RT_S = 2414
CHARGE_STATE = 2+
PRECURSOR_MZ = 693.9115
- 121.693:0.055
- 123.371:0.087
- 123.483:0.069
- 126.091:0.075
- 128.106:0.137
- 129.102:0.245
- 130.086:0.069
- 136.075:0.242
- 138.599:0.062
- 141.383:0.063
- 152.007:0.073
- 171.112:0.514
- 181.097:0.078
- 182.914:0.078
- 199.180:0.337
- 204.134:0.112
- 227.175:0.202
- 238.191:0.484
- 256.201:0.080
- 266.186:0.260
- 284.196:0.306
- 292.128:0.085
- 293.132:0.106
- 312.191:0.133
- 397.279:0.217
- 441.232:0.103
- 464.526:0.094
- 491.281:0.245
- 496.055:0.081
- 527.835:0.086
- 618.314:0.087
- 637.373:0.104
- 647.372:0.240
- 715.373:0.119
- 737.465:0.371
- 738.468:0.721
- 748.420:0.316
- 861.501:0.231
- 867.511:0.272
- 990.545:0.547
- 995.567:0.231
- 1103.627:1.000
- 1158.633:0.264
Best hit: IK(ac)IEITGVSTVGK
Est. probability: 0.60
Runners-up: (ac)-IKIEITGVSTVGK, 0.25
Same sequence; the site is what is uncertain.
Source protein: Lipid/polyisoprenoid-binding YceI-like domain-containing protein (Fjoh_1778, A5FJ15) | Position in protein: 37-49 | Observed mass: 1385.808 Da
Annotation (top candidate):
1103.627 → y11
990.545 → y10
748.420 → y8
284.196 → b2
266.186 → b2-H2O
491.281 → y5
129.102 → y1-H2O
647.372 → y7
861.501 → y9
397.279 → b3
204.134 → y2
637.373 → y12(2+)
256.201 → a2
126.091 → immonium K(ac)-NH3
130.086 → y1-NH3

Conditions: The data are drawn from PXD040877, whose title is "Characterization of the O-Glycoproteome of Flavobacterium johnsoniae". Organism: Flavobacterium johnsoniae UW101. The sample: strain: UW101; extract: SDS-PAGE gel bands, trypsin digest. Enzyme used for proteolysis: trypsin. The instrument used was Orbitrap Fusion Lumos.